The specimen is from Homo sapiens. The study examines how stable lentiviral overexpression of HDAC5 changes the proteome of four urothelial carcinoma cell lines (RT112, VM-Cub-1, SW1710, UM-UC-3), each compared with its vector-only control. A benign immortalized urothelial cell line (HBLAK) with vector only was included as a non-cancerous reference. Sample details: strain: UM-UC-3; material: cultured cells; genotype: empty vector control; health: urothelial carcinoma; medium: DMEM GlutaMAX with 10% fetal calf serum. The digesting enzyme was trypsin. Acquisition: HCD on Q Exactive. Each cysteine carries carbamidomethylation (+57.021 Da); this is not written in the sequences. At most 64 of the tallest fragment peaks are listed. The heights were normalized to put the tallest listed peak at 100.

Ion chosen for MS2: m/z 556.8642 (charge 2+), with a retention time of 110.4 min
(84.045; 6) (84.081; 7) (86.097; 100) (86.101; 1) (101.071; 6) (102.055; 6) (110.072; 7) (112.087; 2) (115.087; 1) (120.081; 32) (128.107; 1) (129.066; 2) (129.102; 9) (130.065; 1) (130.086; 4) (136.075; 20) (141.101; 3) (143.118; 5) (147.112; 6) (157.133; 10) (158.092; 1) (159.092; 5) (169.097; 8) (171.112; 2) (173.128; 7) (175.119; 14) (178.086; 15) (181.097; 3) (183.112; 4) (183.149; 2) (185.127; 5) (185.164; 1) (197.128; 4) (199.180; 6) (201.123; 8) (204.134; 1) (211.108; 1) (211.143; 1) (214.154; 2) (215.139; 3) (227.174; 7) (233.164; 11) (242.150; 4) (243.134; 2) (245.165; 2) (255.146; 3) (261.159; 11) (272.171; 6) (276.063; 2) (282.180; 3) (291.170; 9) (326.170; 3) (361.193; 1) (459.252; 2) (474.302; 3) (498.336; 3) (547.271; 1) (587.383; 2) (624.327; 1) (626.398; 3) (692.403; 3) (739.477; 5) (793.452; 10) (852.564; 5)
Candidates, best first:
1. LFLLQLIPR	0.99
Molecular formula: C55H93N13O11
Error: +1.9 ppm
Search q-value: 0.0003
Taxon: Homo sapiens
Precursor neutral mass: 1111.714 Da
Annotation: 84.05 is immonium Q-17, 86.10 is immonium L/I, 101.07 is immonium Q, 112.09 is immonium R-17, 120.08 is immonium F, 158.09 is y1-17, 175.12 is y1, 183.15 is int IP-28, 199.18 is int LL-28, 211.14 is int IP, 214.15 is int LQ-28, 227.17 is int LL, 233.16 is a2, 242.15 is int LQ, 255.15 is y2-17, 261.16 is b2, 272.17 is y2, 498.34 is y4, 626.40 is y5, 739.48 is y6, 852.56 is y7